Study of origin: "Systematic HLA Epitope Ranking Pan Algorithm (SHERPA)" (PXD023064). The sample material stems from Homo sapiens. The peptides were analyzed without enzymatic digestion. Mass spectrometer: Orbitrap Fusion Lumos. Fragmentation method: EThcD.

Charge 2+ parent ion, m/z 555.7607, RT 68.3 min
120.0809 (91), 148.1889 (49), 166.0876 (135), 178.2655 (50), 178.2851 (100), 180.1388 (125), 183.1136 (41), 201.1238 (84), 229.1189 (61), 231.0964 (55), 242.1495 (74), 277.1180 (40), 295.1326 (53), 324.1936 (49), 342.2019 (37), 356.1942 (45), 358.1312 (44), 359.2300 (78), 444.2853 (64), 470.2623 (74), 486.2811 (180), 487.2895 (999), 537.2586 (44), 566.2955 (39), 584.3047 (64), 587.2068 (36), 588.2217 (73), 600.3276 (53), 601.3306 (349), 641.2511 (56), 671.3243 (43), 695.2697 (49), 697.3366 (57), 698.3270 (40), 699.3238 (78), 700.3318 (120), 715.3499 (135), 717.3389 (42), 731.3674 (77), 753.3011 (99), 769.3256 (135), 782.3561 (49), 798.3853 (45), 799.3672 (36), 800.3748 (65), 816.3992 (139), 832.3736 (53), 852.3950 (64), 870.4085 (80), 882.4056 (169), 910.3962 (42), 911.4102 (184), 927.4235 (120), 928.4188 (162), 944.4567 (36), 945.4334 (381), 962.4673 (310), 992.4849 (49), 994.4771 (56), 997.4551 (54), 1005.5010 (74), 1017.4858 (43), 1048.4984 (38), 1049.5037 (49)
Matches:
1. EVIQNMTEF | high
Modified residues: none
Calculated mass: 1109.5063 Da
Matched intensity: 70%
Bond coverage: 7 of 8
Protein's organism: Homo sapiens
Measured neutral mass: 1109.507 Da
Order not fixed by the main ion series: E1-V2
Marked peaks: 166.0876 -> y1 +F | 295.1326 -> y2 +E | 641.2511 -> y5 +NMT | 769.3256 -> y6 +Q | 882.4056 -> y7 +I | 753.3011 -> z6 | 229.1189 -> b2 +EV | 342.2019 -> b3 +I | 470.2623 -> b4 +Q | 584.3047 -> b5 +N | 715.3499 -> b6 +M | 816.3992 -> b7 +T | 945.4334 -> b8 +E | 359.2300 -> c3 +EVI | 487.2895 -> c4 +Q | 601.3306 -> c5 +N | 962.4673 -> c8 +MTE | 277.1180 -> y2-H2O | 324.1936 -> b3-H2O | 566.2955 -> b5-H2O | 697.3366 -> b6-H2O | 698.3270 -> b6-NH3 | 798.3853 -> b7-H2O | 799.3672 -> b7-NH3 | 927.4235 -> b8-H2O | 928.4188 -> b8-NH3 | 486.2811 -> c4-H | 600.3276 -> c5-H | 731.3674 -> c6-H | 201.1238 -> a2 | 231.0964 -> int. TE | 242.1495 -> int. IQ | 356.1942 -> int. IQN | 120.0809 -> immonium F